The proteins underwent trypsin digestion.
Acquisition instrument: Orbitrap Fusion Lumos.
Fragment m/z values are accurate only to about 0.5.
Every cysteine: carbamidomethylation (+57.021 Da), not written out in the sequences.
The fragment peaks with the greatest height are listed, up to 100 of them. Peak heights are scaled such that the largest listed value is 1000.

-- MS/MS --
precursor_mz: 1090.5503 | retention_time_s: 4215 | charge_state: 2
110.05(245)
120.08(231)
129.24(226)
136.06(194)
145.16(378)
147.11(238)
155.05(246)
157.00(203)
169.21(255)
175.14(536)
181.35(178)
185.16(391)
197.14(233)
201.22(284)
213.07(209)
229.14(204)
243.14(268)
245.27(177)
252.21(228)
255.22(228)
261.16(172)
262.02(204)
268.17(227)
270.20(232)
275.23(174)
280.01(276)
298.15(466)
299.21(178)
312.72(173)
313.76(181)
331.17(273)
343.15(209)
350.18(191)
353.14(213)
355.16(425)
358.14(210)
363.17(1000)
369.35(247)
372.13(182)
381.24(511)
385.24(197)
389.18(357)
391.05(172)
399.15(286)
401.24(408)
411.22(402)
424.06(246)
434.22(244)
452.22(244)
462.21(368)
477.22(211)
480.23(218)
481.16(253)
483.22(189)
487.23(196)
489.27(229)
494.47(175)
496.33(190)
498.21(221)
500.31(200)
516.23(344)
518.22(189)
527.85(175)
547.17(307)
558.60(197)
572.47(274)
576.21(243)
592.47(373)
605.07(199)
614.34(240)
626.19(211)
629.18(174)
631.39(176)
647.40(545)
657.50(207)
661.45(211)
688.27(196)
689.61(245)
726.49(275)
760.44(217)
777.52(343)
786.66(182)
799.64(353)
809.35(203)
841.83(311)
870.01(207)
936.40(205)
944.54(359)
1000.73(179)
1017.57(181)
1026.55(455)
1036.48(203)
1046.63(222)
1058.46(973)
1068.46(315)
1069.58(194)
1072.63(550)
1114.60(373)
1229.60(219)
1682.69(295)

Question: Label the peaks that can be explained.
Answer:
* 175.14 = y1+ +R
* 401.24 = y3+ +IL
* 516.23 = y4+ +D
* 631.39 = y5+ +D
* 688.27 = y6+ +G
* 944.54 = y8+ +QQ
* 1114.60 = y10+ +GI
* 1229.60 = y11+ +D
* 1682.69 = y15+
* 841.83 = y15++
* 298.15 = b3+ +EPA
* 399.15 = b4+ +T
* 498.21 = b5+ +V
* 614.34 = y5-NH3+
* 280.01 = b3-H2O+
* 381.24 = b4-H2O+
* 480.23 = b5-H2O+
* 270.20 = a3+ or y2-H2O+

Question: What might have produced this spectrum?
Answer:
  EPATVPEQVDGIQQGDDILR	confident, 99%

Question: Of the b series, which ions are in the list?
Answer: b3, b4 and b5.

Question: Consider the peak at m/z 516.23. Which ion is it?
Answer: mz=516.23; ion=y4+; description=the last 4 residues (DILR), charge 1+

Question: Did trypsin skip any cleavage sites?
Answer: No site was missed.